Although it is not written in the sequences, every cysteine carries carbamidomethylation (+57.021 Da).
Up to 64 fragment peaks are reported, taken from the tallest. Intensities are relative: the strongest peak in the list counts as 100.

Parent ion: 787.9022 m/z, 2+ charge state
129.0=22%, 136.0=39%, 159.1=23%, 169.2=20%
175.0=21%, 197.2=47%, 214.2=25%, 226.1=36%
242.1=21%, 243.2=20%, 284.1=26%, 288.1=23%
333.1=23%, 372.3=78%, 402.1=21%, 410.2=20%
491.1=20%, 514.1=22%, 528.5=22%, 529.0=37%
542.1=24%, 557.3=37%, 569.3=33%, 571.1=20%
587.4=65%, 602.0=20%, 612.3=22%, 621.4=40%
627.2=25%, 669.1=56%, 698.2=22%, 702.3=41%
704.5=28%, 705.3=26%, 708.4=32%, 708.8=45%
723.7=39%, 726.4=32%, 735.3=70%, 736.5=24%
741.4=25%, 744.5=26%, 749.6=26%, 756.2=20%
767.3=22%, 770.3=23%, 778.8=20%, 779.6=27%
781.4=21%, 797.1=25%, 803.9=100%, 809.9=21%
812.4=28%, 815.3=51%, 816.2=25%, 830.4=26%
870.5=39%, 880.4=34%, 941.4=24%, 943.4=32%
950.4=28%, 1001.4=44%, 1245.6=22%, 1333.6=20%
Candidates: {"QIANFWLDTNPQK": "99%"}
Modifications: none
Elemental formula: C72H107N19O21
Calculated mass: 1573.7889 Da
Precursor mass error: +0.6 ppm
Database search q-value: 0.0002
Protein: Methyltransferase type 11 (Tery_3753, Q10Y69)
Position in protein: 2200-2212
Species: Trichodesmium erythraeum
Precursor neutral mass: 1573.790 Da
Stretches of unproven order: A3-F5, T9-N10, P11-K13
Explained peaks:
ion	m/z
imm(W)	159.1
a2	214.2
b2	242.1
y3	372.3
b4-NH3	410.2
b5-NH3	557.3
y5	587.4
y6	702.3
y12^2+	723.7
precursor-H2O^2+	778.8
y7	815.3
y7 isotope	816.2
y8	1001.4
y10-NH3	1245.6
y11	1333.6

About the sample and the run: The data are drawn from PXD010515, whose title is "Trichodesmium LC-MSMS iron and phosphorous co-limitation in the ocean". Species: Trichodesmium erythraeum IMS101. Protease for the digest: trypsin. Run on Orbitrap Fusion. Fragments were measured at unit resolution, so match them within 0.5 m/z.